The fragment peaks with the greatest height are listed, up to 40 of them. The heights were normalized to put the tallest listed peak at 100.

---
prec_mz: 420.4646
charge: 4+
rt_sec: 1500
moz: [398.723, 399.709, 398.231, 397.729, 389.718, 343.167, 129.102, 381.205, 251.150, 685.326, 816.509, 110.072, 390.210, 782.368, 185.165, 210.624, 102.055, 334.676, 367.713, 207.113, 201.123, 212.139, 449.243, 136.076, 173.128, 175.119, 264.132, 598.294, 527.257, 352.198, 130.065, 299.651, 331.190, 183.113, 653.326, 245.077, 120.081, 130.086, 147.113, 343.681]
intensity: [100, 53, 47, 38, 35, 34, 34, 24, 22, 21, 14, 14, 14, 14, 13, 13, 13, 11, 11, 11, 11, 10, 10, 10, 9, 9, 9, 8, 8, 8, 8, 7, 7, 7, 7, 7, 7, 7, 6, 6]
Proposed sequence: LHTVSDEVLSAHEGGK - 0.99
Mods: none | Calculated monoisotopic mass: 1677.8322 Da | Error: -1.7 ppm | Backbone bonds with an ion: 9 of 15 | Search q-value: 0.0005 | Stretches of unproven order: L1-H2, V4-D6, H12-G15
Ions assigned:
imm(E): 102.055
imm(H): 110.072
y1-H2O: 129.102
y1-NH3: 130.086
y1: 147.113
b2: 251.150
y5++: 264.132
y6++: 299.651
y7++: 343.167
b3: 352.198
y8++: 399.709
y9++: 449.243
y5: 527.257
y6: 598.294
b6: 653.326
y7: 685.326
b7: 782.368

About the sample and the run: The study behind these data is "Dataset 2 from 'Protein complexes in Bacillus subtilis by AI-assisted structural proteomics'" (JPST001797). The sample was sourced from Bacillus subtilis subsp. subtilis str. 168. Experimental condition: strain: 168; material: cell debris (insoluble fraction); treatment: in-cell crosslinking with DSSO; fraction: SCX 14. Cleaved with trypsin. Data acquired on Q Exactive HF.